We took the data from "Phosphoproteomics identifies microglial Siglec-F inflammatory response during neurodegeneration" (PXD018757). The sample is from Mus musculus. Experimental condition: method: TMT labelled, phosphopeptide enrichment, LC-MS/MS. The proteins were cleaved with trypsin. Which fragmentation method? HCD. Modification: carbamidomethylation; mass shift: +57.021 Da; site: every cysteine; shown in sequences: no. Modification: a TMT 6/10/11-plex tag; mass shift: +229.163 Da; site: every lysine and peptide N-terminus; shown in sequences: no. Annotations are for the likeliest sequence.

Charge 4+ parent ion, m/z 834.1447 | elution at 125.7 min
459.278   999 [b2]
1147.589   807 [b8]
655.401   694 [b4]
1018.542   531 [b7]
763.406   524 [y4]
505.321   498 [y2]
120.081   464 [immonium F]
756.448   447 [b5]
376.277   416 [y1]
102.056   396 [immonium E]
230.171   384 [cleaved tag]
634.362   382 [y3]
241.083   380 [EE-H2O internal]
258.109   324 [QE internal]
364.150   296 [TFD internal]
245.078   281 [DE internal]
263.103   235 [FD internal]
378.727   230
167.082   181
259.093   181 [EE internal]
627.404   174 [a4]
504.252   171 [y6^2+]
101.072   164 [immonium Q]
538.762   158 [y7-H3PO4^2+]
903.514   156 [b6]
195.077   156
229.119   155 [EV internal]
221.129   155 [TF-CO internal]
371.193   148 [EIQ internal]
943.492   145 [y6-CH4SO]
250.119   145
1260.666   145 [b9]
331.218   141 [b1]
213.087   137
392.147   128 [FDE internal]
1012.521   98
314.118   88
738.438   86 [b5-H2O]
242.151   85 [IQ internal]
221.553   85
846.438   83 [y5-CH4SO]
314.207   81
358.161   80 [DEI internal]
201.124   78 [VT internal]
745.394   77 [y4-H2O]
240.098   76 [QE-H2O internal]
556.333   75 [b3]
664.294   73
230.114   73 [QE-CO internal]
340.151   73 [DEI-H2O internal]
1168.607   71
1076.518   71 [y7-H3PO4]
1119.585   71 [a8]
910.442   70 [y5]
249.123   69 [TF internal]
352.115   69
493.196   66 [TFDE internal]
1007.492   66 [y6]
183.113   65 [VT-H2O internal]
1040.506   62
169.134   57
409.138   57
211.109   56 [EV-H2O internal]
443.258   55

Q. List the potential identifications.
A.
1) TQPVTFDEIQEVEEEGVS[+79.9663]PM[+15.9949]EEEK (prob. 99%)